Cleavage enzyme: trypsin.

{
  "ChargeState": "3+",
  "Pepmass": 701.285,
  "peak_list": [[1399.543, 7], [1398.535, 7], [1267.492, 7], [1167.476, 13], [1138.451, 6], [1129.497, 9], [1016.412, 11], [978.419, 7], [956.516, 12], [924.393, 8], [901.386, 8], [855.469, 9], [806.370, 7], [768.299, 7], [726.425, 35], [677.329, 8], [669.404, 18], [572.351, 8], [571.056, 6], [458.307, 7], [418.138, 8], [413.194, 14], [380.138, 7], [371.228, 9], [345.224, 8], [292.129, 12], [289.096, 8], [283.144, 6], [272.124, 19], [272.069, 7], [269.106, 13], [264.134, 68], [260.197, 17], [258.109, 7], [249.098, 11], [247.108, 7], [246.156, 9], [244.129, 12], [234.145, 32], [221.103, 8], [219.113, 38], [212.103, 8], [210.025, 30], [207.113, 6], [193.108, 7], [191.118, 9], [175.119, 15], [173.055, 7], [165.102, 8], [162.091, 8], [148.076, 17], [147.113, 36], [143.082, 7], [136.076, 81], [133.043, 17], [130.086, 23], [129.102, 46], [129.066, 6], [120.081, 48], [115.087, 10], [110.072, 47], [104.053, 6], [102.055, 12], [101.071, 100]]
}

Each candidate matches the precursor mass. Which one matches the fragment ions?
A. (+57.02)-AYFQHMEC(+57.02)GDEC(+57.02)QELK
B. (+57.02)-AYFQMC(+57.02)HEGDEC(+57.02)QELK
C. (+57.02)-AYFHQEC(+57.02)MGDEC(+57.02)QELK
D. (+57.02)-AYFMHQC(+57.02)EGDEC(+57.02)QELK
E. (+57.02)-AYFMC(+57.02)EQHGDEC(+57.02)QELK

Answer A: (+57.02)-AYFQHMEC(+57.02)GDEC(+57.02)QELK.

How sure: 90%
Ion assignments: 101.07 (a1+), 136.08 (Imm-Y), 264.13 (a2+), 120.08 (Imm-F), 110.07 (Imm-H), 129.10 (y1-H2O+), 147.11 (y1+), 130.09 (y1-NH3+), 260.20 (y2+), 133.04 (Imm-C(cam)), 413.19 (internal FQH), 269.11 (internal HM), 102.06 (Imm-E), 292.13 (b2+), 371.23 (y3-H2O+), 677.33 (y5+), 289.10 (internal C(+57.02)Q), 418.14 (internal EC(+57.02)Q), 173.06 (internal GD), 978.42 (y8+), 768.30 (y12++), 258.11 (internal QE), 1399.54 (y11+ isotope), 1398.54 (y11+), 806.37 (y6+), 1267.49 (y10+), 104.05 (Imm-M), 1138.45 (y9+), 129.07 (b1+)